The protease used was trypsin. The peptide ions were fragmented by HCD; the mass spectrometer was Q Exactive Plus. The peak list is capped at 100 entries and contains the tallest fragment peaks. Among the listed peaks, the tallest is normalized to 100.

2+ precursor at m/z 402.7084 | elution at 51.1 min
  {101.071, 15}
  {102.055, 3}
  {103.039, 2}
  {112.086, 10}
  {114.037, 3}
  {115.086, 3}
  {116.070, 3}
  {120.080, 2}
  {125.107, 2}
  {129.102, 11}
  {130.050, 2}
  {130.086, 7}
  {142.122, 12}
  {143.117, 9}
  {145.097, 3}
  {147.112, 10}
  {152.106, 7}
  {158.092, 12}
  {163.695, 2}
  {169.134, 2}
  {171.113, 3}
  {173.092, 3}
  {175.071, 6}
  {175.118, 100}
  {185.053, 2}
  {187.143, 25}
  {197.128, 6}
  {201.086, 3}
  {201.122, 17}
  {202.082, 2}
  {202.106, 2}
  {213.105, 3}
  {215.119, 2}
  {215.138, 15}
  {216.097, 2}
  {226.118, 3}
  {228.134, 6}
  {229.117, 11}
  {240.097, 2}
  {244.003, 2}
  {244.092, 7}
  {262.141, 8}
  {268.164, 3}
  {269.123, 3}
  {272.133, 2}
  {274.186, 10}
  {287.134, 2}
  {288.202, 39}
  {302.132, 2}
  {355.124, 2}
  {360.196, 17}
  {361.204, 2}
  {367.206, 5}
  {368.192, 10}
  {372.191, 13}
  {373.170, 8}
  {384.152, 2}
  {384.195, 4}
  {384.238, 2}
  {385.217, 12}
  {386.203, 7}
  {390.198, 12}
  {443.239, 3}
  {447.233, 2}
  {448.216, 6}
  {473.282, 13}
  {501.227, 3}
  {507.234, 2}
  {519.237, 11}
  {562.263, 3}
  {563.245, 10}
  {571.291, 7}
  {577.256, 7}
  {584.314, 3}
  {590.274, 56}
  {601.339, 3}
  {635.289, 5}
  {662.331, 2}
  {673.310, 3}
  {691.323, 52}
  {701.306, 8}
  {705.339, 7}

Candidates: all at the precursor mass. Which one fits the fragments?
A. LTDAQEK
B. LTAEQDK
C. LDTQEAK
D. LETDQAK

The answer is LTAEQDK, option B. Count the b and y ions that match: 4 for A, 7 for B, 3 for C and 2 for D.

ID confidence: high, 99%
What each peak is:
101.07  immonium Q
102.06  immonium E
129.10  y1-H2O
130.09  y1-NH3
147.11  y1
187.14  a2
197.13  b2-H2O
215.14  b2
262.14  y2
268.16  b3-H2O
302.13  int. TAE
372.19  y3-H2O
373.17  y3-NH3
390.20  y3
501.23  y4-H2O
519.24  y4
590.27  y5
673.31  y6-H2O
691.32  y6